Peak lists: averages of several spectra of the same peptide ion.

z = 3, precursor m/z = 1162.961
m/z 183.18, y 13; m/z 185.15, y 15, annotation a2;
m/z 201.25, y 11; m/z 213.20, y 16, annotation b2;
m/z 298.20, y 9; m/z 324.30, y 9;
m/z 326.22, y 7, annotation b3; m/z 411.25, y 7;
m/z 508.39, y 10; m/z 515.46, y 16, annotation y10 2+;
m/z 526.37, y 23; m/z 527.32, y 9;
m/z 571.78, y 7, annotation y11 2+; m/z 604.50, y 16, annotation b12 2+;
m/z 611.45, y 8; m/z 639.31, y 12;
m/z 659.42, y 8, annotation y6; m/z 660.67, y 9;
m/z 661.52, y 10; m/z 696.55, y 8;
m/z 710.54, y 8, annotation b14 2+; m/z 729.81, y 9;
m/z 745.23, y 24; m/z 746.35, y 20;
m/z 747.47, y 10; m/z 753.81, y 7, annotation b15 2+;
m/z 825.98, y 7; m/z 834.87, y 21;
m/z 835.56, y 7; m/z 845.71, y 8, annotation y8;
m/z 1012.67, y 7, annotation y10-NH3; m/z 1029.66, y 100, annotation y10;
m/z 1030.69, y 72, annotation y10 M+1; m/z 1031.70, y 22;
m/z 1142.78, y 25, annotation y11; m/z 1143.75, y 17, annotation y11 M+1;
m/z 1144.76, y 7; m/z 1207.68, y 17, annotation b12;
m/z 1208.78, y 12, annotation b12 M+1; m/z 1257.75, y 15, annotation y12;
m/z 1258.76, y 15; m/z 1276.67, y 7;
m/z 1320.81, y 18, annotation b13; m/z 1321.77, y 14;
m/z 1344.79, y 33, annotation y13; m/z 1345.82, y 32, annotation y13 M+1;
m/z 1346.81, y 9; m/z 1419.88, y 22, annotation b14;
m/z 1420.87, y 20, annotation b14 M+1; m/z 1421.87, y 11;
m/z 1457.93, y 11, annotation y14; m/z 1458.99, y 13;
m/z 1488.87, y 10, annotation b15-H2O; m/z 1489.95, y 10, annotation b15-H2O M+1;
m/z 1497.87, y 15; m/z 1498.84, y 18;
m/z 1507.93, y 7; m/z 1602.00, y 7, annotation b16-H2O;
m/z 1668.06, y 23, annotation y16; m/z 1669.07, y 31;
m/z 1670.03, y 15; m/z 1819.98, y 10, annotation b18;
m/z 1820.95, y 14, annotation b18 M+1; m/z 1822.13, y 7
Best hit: IVLAASGVDHDELVSIAEPLLSDIPSVSGTTRPK
Match probability: 90%
Monoisotopic mass: 3485.8617 Da
Bond coverage: 14 of 33

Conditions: Organism: Zea mays. Fragmentation: HCD. Expect fragment mass errors of up to 0.5 m/z.